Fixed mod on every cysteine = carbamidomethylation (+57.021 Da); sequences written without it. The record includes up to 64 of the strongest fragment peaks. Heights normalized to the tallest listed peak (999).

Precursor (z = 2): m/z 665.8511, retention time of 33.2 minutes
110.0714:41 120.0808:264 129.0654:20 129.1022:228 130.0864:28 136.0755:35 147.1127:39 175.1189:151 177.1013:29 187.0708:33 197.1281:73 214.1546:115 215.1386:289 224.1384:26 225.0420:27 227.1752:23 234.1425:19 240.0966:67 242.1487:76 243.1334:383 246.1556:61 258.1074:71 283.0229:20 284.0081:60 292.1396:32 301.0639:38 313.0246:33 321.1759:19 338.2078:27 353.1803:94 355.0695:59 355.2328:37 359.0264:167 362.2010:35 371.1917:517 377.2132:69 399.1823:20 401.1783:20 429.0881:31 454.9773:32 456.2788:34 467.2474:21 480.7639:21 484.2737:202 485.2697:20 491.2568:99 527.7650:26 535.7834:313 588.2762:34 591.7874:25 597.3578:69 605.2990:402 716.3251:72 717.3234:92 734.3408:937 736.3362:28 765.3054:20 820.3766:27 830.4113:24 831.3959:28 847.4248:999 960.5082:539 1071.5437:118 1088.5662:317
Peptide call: LEQLLENNTTR
Probability: 99%
Modified residues: none; Molecular formula: C55H95N17O21; Backbone bonds with an ion: 8 of 10; Protein: Zinc finger FYVE domain-containing protein 1 (ZFYVE1, Q9HBF4); Organism: Homo sapiens
Marked peaks: 175.1189 is y1, 377.2132 is y3, 491.2568 is y4, 605.2990 is y5, 734.3408 is y6, 847.4248 is y7, 960.5082 is y8, 1088.5662 is y9, 243.1334 is b2, 371.1917 is b3, 484.2737 is b4, 597.3578 is b5, 588.2762 is y5-17, 716.3251 is y6-18, 1071.5437 is y9-17, 535.7834 is y9-18^2, 353.1803 is b3-18, 467.2474 is b4-17, 215.1386 is a2, 456.2788 is a4, 214.1546 is internal QL-28, 227.1752 is internal LL, 240.0966 is internal EQ-18, 242.1487 is internal QL, 258.1074 is internal EQ, 355.2328 is internal QLL

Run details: Sample organism: Homo sapiens. Fragmentation technique: HCD.